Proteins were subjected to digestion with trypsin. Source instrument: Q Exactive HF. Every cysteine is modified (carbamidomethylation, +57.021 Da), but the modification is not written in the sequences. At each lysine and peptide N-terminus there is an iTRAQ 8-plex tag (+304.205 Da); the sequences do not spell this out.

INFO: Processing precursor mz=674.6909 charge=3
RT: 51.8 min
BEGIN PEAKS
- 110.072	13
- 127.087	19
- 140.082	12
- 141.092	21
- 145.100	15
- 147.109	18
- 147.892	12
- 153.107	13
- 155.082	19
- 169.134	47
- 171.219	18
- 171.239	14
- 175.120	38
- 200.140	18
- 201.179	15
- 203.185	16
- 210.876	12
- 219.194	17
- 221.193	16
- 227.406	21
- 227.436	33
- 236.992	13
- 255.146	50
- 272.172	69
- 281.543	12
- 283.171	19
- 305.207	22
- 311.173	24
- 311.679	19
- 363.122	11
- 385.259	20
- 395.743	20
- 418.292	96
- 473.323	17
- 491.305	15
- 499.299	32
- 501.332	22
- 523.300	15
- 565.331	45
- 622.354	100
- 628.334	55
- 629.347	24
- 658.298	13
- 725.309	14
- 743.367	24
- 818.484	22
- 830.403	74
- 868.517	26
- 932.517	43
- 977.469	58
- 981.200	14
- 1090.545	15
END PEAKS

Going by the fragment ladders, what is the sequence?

Since the precursor at m/z 674.6909 has charge 3+, its neutral mass is 2021.051 Da.

y ladder from the C-terminus, baseline water + proton = 19.018:
y1 175.120: +156.102 = R
y2 272.172: +97.052 = P
y3 385.259: +113.087 = L/I
y4 499.299: +114.040 = N
y5 628.334: +129.035 = E
y6 743.367: +115.033 = D
y7 830.403: +87.036 = S
y8 977.469: +147.066 = F
y9 1090.545: +113.076 = L/I
Intact peptide (MH+) less the final y ion: 931.51 = residues left unassigned

Starting from a proton (1.007), the b series reads from the N-terminus:
b1 418.292: +417.285 = L/I with the terminal +304.21
b2 565.331: +147.039 = M(+15.99)
b3 622.354: +57.023 = G
b5 818.484: +196.130 = a gap that may be P + V (this step gives no order)
b6 932.517: +114.033 = N

Reading, N- to C-terminus: LM(+15.99)G[196.130]NLFSDENLPR (unresolved stretches are given as masses). Read L as L or I.

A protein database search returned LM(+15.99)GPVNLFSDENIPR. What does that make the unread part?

- PV: calculated 196.121, observed 196.130
Whole peptide: calculated 2021.056 Da, measured 2021.051.

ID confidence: 99%
Annotation: b_3 622.354; b_1 418.292; y_7 830.403; y_2 272.172; y_8 977.469; y_5 628.334; y_2-NH3 255.146; b_2 565.331; b_6 932.517; y_1 175.120; y_4 499.299; b_6-CH4SO 868.517; y_6 743.367; internal PVN 311.173; b_2-CH4SO 501.332; b_5 818.484; y_3 385.259; internal GP 155.082; internal GP-CO 127.087; y_9 1090.545